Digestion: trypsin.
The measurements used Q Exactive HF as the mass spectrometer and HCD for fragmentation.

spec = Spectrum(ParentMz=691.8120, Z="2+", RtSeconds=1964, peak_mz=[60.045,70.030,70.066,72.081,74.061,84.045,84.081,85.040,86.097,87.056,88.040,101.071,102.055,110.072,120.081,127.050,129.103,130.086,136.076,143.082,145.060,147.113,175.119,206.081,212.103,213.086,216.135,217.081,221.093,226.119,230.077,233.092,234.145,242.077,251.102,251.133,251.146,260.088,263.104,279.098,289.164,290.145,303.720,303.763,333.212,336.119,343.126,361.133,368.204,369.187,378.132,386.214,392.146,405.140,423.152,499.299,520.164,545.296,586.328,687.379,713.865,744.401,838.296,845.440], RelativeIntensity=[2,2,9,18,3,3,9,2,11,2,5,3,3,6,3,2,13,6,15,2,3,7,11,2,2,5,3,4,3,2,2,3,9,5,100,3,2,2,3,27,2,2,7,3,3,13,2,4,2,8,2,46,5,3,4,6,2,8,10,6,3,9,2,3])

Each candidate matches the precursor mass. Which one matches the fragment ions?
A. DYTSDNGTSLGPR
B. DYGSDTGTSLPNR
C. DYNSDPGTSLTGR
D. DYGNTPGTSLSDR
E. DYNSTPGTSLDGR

B (DYGSDTGTSLPNR). b and y ion matches: 3 for A, 11 for B, 2 for C, 4 for D and 2 for E.

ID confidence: 0.99
Fragment ions: 60.045 S immonium, 70.066 P immonium, 74.061 T immonium, 86.097 L/I immonium, 87.056 N immonium, 88.040 a1, 127.050 internal GS-H2O, 136.076 Y immonium, 145.060 internal GS, 175.119 y1, 212.103 internal PN, 217.081 internal DT, 221.093 internal YG, 242.077 internal GSD-H2O, 251.102 a2, 260.088 internal GSD, 279.098 b2, 289.164 y2, 336.119 b3, 361.133 internal GSDT, 368.204 y3-H2O, 369.187 y3-NH3, 386.214 y3, 405.140 b4-H2O, 423.152 b4, 499.299 y4, 520.164 b5-H2O, 586.328 y5, 687.379 y6, 744.401 y7, 845.440 y8